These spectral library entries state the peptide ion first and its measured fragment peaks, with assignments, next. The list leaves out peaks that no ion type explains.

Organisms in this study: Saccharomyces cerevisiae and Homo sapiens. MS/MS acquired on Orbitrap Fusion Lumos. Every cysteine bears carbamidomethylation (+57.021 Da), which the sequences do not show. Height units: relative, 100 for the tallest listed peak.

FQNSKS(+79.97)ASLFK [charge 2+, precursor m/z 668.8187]
619.829 ... 100% "parent-H3PO4^2+"
120.080 ... 40% "F immonium"
963.524 ... 29% "y9-H3PO4"
276.134 ... 27% "b2"
294.181 ... 21% "y2"
147.112 ... 19% "y1"
634.354 ... 17% "y6-H3PO4"
129.102 ... 16% "y1-H2O"
1061.500 ... 16% "y9"
945.481 ... 10% "b9-H3PO4"
849.479 ... 8% "y8-H3PO4"
565.333 ... 8% "y5"
259.107 ... 8% "b2-NH3"
531.254 ... 7% "y9^2+"
660.307 ... 7% "parent-NH3^2+"
130.086 ... 7% "y1-NH3"
762.448 ... 7% "y7-H3PO4"
1092.545 ... 7% "b10-H3PO4"
659.811 ... 6% "parent-H2O^2+"
482.265 ... 6% "y9-H3PO4^2+"
1044.475 ... 5% "y9-NH3"
494.296 ... 5% "y4"
390.176 ... 5% "b3"
546.297 ... 5% "y10-H3PO4^2+"
732.330 ... 4% "y6"
605.305 ... 4% "b5"
407.265 ... 4% "y3"
477.209 ... 4% "b4"
Conf.: 0.99

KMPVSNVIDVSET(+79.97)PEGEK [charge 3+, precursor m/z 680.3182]
756.408 ... 100% "b7"
956.361 ... 76% "y8"
984.518 ... 72% "b9"
1170.457 ... 69% "y10"
559.274 ... 65% "y5"
1072.483 ... 54% "y10-H3PO4"
657.338 ... 50% "b6"
858.383 ... 48% "y8-H3PO4"
642.310 ... 34% "y6-H3PO4"
187.108 ... 25% "int VS"
771.354 ... 23% "y7-H3PO4"
497.271 ... 21% "int PVSNV"
640.312 ... 20% "b6-NH3"
333.177 ... 17% "y3"
1083.575 ... 17% "b10"
957.463 ... 16% "y9-H3PO4"
276.155 ... 16% "y2"
869.488 ... 15% "b8"
739.384 ... 15% "b7-NH3"
229.119 ... 14% "int ID"
187.071 ... 14% "int EG"
1283.540 ... 14% "y11"
378.708 ... 14% "b7^2+"
869.325 ... 13% "y7"
1185.566 ... 13% "y11-H3PO4"
1055.424 ... 13% "y9"
258.145 ... 13% "y2-H2O"
Conf.: 0.98